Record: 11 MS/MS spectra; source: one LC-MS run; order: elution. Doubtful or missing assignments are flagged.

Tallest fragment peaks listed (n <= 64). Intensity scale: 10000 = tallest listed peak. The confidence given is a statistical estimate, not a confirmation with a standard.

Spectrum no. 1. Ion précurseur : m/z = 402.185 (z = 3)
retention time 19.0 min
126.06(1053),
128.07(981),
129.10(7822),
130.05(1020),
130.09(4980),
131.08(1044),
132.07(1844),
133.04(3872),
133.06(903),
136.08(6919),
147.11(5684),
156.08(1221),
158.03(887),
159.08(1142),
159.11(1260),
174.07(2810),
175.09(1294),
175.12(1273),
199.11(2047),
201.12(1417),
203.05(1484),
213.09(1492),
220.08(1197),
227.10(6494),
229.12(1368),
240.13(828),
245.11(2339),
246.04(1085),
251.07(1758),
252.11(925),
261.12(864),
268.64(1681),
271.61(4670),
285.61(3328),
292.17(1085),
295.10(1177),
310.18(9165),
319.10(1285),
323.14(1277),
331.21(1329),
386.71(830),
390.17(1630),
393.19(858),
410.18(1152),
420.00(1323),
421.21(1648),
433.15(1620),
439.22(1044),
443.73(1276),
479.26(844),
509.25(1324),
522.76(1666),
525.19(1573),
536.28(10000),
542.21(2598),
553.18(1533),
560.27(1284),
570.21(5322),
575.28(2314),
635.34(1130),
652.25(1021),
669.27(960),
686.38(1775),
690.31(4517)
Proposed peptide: C(cam)SANHVPEYK, probability 0.99
Molecular formula: C51H77N15O17S; Theoretical neutral mass: 1203.5343 Da; Backbone bonds with an ion: 8 of 9; From protein: Thioredoxin peroxidase (AO090120000112, Q2U6S7); Residues: 61-70; Peptide ends: one end was not made by the enzyme; Residues whose order the peaks leave open: S2-A3
Annotation: {"147.11": "y1", "310.18": "y2", "439.22": "y3", "536.28": "y4", "268.64": "y4++", "635.34": "y5", "386.71": "y6++", "443.73": "y7++", "522.76": "y9++", "319.10": "b3", "433.15": "b4", "570.21": "b5", "285.61": "b5++", "669.27": "b6", "129.10": "y1-H2O", "130.09": "y1-NH3", "292.17": "y2-H2O", "421.21": "y3-H2O", "553.18": "b5-NH3", "652.25": "b6-NH3", "133.04": "a1", "220.08": "a2", "131.08": "SA-CO internal", "159.08": "SA internal", "199.11": "PE-CO internal", "227.10": "PE internal", "252.11": "NH internal", "323.14": "ANH internal", "390.17": "PEY internal", "410.18": "SANH internal", "136.08": "Imm-Y"}

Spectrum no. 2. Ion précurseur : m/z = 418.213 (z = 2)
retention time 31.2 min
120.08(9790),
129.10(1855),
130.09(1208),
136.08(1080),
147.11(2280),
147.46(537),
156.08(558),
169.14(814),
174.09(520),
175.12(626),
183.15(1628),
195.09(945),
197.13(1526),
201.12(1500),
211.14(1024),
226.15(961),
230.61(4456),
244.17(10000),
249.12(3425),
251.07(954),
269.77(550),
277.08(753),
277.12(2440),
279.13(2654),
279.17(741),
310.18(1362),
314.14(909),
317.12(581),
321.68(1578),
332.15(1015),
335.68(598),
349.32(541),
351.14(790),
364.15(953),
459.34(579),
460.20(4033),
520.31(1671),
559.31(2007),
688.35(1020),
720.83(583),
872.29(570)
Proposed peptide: FESLDPK, probability 0.85; something else, probability 0.15
Molecular formula: C38H58N8O13; Theoretical neutral mass: 834.4123 Da; Backbone bonds with an ion: 5 of 6; From protein: DNA, SC005 (AO090005000768, Q2URM4); Residues: 131-137; Residues whose order the peaks leave open: L4-D5
Annotation: {"147.11": "y1", "244.17": "y2", "559.31": "y5", "688.35": "y6", "277.12": "b2", "364.15": "b3", "129.10": "y1-H2O", "130.09": "y1-NH3", "226.15": "y2-H2O", "335.68": "y6-H2O++", "249.12": "a2", "201.12": "SL internal", "120.08": "Imm-F"}

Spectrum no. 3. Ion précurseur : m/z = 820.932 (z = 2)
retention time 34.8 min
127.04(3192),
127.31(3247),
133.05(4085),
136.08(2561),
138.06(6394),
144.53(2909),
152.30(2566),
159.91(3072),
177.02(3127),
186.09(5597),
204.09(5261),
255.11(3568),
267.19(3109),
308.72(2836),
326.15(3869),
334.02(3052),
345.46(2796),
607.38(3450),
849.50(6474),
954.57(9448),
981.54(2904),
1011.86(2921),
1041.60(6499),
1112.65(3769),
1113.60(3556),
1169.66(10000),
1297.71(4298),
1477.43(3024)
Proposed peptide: GQSAQGASPGVVIASPSK, probability 0.90
Molecular formula: C69H117N21O25; Theoretical neutral mass: 1639.8529 Da; Backbone bonds with an ion: 6 of 17; From protein: Glucoamylase (glaA, P36914); Residues: 53-70; Peptide ends: one end was not made by the enzyme; Residues whose order the peaks leave open: G1-Q2, S3-A4, P9-K18
Annotation: {"954.57": "y10", "1041.60": "y11", "1112.65": "y12", "1169.66": "y13", "1297.71": "y14", "186.09": "b2", "255.11": "b3-H2O", "326.15": "b4-H2O"}

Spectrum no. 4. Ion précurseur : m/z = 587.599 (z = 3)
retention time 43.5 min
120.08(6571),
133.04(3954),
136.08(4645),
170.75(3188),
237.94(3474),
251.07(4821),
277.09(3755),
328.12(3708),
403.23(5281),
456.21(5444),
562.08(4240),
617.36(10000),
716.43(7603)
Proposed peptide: EM(ox)YMNC(cam)AQVTIGGAAK via the M+1 peak, probability 0.65; EMYM(ox)NC(cam)AQVTIGGAAK via the M+1 peak, probability 0.25
The site of the modification is ambiguous.
From protein: DNA, SC023 (AO090023000525, Q2UHA2); Residues: 146-161
Annotation, taking the likeliest candidate: {"403.23": "y5", "617.36": "y7", "716.43": "y8", "277.09": "b2", "133.04": "Imm-C(cam)", "136.08": "Imm-Y"}

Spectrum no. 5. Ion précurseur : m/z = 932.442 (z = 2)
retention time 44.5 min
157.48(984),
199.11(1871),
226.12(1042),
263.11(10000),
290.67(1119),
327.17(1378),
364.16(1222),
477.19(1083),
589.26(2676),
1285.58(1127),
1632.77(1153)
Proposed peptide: VLTPDTAATNQYPQTPM(ox), probability 0.60; something else, probability 0.40
Annotation: {"263.11": "y2", "364.16": "y3", "589.26": "y5", "199.11": "y2-CH4SO", "226.12": "PQ internal", "327.17": "PQT internal"}

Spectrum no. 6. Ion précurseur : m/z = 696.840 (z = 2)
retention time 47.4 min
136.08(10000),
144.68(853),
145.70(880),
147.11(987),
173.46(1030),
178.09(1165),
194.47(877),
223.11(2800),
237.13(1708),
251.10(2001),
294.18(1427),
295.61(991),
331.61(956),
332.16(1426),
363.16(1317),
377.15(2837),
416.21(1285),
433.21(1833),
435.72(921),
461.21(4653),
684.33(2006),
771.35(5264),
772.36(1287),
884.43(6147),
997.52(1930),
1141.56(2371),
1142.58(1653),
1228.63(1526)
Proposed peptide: YSGSIISSTSDFK via the M+1 peak, probability 0.99
Molecular formula: C61H94N14O23; Theoretical neutral mass: 1390.6616 Da; Backbone bonds with an ion: 7 of 12; From protein: cellulase (AO090011000715, Q2TZU7); Residues: 124-136; Residues whose order the peaks leave open: Y1-S2, G3-S4, S8-D11
Annotation: {"147.11": "y1", "294.18": "y2", "684.33": "y6", "771.35": "y7", "884.43": "y8", "997.52": "y9", "1141.56": "y11", "251.10": "b2", "377.15": "b4-H2O", "223.11": "a2", "136.08": "Imm-Y"}

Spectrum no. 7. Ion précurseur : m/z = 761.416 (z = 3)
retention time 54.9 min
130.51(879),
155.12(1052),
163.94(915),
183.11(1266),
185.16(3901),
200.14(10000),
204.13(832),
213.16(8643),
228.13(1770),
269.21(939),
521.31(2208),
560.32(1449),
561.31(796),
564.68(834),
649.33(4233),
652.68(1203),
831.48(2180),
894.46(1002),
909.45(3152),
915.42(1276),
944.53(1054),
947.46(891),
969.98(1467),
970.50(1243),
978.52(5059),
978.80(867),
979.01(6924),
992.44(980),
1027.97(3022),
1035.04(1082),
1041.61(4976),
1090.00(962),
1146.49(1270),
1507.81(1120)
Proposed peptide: VLIPASEVENSTPLATVNNGKK via the M+1 peak, probability 0.90
Molecular formula: C99H169N27O34; Theoretical neutral mass: 2280.2325 Da; Backbone bonds with an ion: 7 of 21; From protein: SspA (sspA, C5H8J4); Residues: 210-231; Residues whose order the peaks leave open: V1-L2, P4-A5, S6-T12, A15-V17, N18-K22
Annotation: {"560.32": "y5", "831.48": "y8", "944.53": "y9", "1041.61": "y10", "521.31": "y10++", "894.46": "y17++", "978.52": "y19++", "1035.04": "y20++", "213.16": "b2", "969.98": "y19-NH3++", "185.16": "a2", "979.01": "y19++ isotope"}

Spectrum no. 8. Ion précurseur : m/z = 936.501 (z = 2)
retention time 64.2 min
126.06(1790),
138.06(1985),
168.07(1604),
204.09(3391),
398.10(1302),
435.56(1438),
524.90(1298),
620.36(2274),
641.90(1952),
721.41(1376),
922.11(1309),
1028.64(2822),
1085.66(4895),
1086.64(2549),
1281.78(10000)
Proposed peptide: GLDGSC(cam)PVGPVLVSSSVIK via the M+1 peak, probability 0.90
Molecular formula: C81H139N21O27S; Theoretical neutral mass: 1869.9870 Da; Backbone bonds with an ion: 5 of 18; From protein: DNA, SC010 (AO090010000659, Q2TW88); Residues: 178-196; Residues whose order the peaks leave open: G1-S5, P7-V8, P10-V13, S14-K19
Annotation: {"620.36": "y6", "1028.64": "y10", "1085.66": "y11", "1281.78": "y13", "721.41": "y14++"}

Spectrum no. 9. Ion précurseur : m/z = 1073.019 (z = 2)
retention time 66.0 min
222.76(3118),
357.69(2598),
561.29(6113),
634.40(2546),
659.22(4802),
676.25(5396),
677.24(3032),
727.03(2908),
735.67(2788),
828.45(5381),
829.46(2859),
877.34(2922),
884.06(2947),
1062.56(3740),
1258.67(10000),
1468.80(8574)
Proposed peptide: DNTC(cam)NAPIPVSFPVAPTDTK via the M+1 peak, probability 0.90
Molecular formula: C93H146N24O32S; Theoretical neutral mass: 2143.0256 Da; Backbone bonds with an ion: 5 of 19; From protein: DNA, SC005 (AO090005001484, Q2UPW2); Residues: 633-652; Residues whose order the peaks leave open: D1-A6, P7-I8, P9-V10, S11-F12, P13-A15, P16-K20
Annotation: {"561.29": "y5", "828.45": "y8", "1062.56": "y10", "1258.67": "y12", "1468.80": "y14", "676.25": "b6", "659.22": "b6-NH3"}

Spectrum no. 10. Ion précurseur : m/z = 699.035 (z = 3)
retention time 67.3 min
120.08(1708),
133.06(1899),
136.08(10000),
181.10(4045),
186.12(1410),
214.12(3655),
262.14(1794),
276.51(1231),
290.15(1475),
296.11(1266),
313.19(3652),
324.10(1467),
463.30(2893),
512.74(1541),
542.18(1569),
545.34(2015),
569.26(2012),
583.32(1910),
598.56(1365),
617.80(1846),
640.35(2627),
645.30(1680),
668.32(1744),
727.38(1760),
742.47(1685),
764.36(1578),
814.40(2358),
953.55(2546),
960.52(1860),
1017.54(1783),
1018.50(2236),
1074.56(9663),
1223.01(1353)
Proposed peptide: HLIVPSLPGYGFSSGPPVDR, probability 0.90
Molecular formula: C97H147N25O27; Theoretical neutral mass: 2094.0898 Da; Backbone bonds with an ion: 8 of 19; From protein: DNA, SC005 (AO090005001384, Q2UQ56); Residues: 143-162; Peptide ends: one end was not made by the enzyme; Residues whose order the peaks leave open: H1-V4, P5-L7, P8-Y10, G11-F12, P16-V18, D19-R20
Annotation: {"290.15": "y2", "583.32": "y5", "640.35": "y6", "727.38": "y7", "814.40": "y8", "1018.50": "y10", "668.32": "y13++", "463.30": "b4", "742.47": "b7-H2O", "120.08": "Imm-F", "136.08": "Imm-Y"}

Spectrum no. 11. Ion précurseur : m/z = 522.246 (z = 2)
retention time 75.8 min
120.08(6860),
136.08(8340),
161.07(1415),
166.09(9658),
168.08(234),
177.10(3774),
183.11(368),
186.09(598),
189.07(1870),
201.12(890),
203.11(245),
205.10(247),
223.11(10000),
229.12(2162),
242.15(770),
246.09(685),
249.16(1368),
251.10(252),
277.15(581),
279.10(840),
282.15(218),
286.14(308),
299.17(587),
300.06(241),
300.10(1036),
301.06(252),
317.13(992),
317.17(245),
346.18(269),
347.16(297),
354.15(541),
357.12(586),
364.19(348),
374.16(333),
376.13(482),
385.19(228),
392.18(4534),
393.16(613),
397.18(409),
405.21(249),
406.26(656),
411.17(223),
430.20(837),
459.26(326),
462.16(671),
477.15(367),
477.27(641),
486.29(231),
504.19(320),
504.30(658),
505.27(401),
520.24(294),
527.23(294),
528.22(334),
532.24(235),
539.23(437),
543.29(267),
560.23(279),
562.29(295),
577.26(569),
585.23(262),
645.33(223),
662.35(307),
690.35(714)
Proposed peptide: LDYIQGMGF, probability 0.99
Molecular formula: C48H70N10O14S; Theoretical neutral mass: 1042.4794 Da; Backbone bonds with an ion: 7 of 8; Peptide ends: one end was not made by the enzyme; Residues whose order the peaks leave open: L1-D2
Annotation: {"166.09": "y1", "223.11": "y2", "354.15": "y3", "411.17": "y4", "539.23": "y5", "229.12": "b2", "392.18": "b3", "505.27": "b4", "690.35": "b6", "205.10": "y2-H2O", "393.16": "y4-H2O", "201.12": "a2", "364.19": "a3", "477.27": "a4", "662.35": "a6", "161.07": "GM-CO internal", "186.09": "QG internal", "189.07": "GM internal", "242.15": "IQ internal", "246.09": "GMG internal", "249.16": "YI-CO internal", "251.10": "DY-CO internal", "277.15": "YI internal", "279.10": "DY internal", "299.17": "IQG internal", "317.13": "QGM internal", "405.21": "YIQ internal", "520.24": "DYIQ internal", "120.08": "Imm-F", "136.08": "Imm-Y"}

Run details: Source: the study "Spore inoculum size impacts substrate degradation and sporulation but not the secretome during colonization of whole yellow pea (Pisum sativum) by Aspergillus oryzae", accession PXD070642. Species in the dataset: Lathyrus oleraceus and Aspergillus oryzae RIB40. The study asks how spore inoculum size affects solid-state fermentation of whole yellow pea by Aspergillus oryzae, grown for 7 days. Aqueous extracts of colonized peas from different inoculum sizes were compared by secretome proteomics, alongside enzyme assays, colonization, biomass loss and sporulation. Experimental condition: material: aqueous extract of colonized pea; time: 7 days; medium: whole yellow pea (solid-state fermentation). enzyme=trypsin. Tandem mass spectra were obtained on Orbitrap Exploris 480.